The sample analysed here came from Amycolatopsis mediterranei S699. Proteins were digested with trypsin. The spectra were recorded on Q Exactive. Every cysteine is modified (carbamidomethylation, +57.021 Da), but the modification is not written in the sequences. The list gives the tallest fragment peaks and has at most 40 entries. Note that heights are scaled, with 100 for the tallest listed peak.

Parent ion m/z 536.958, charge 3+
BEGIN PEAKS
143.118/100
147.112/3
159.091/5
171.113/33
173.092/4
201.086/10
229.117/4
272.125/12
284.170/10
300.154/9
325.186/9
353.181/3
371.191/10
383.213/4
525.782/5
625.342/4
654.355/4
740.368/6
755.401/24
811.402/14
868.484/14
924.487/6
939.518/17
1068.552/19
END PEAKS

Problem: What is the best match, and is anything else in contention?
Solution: GIEAAVEAITEQLHK (0.99)

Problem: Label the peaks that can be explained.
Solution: a(2) (143.118), y(1) (147.112), b(2) (171.113), int EA-CO (173.092), int EA (201.086), int VE (229.117), int EAA (272.125), y(2) (284.170), b(3) (300.154), b(4)-H2O (353.181), b(4) (371.191), y(9)-H2O^2+ (525.782), y(5) (654.355), y(6) (755.401), y(7) (868.484), y(8) (939.518), y(9) (1068.552)
Likely co-fragmented peptide: LGGIGTWLADEIAHR, charge 3, m/z 536.96; its peaks: y(3) (383.213), y(5) (625.342), y(6) (740.368), y(7) (811.402), y(8) (924.487)